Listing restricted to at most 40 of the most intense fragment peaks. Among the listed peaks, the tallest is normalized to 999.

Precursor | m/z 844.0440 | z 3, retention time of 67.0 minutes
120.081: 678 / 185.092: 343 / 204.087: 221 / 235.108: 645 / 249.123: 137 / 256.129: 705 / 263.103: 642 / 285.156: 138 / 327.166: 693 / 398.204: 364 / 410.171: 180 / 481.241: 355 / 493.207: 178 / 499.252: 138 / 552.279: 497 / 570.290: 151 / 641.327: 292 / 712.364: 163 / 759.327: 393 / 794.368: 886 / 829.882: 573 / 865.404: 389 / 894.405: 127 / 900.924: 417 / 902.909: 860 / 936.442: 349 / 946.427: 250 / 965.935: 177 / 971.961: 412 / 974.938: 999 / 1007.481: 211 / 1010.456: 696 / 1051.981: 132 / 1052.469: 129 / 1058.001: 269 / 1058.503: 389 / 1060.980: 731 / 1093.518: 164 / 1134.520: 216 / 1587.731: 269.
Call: DFFTAGSPGETAFRATDHGSESDK 0.90
Error: +2.3 ppm | Cleavages seen: 7 of 23 | Neutral mass: 2529.110 Da | Stretches of unproven order: D1-F2, P8-D17, H18-K24
Annotated peaks: imm F 120.081, int. SP 185.092, a2 235.108, int. FT 249.123, b2 263.103, b3 410.171, b4-H2O 493.207, y7 759.327, y17-NH3²⁺ 894.405, y17²⁺ 902.909, y18²⁺ 946.427, y19-H2O²⁺ 965.935, y19²⁺ 974.938, y20²⁺ 1010.456, y21-H2O²⁺ 1051.981, y21-NH3²⁺ 1052.469, y21²⁺ 1060.980, y22²⁺ 1134.520

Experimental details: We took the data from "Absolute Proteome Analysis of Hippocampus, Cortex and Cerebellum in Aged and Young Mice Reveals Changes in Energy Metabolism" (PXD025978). The sample was sourced from Mus musculus. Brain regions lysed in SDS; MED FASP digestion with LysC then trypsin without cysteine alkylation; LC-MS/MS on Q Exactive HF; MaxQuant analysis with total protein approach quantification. Sample conditions: strain: C57BL/10J; extract: SDS lysate, MED FASP LysC and trypsin digest. Proteins were digested with trypsin. The mass spectrometer used was Q Exactive HF, with HCD as the fragmentation method.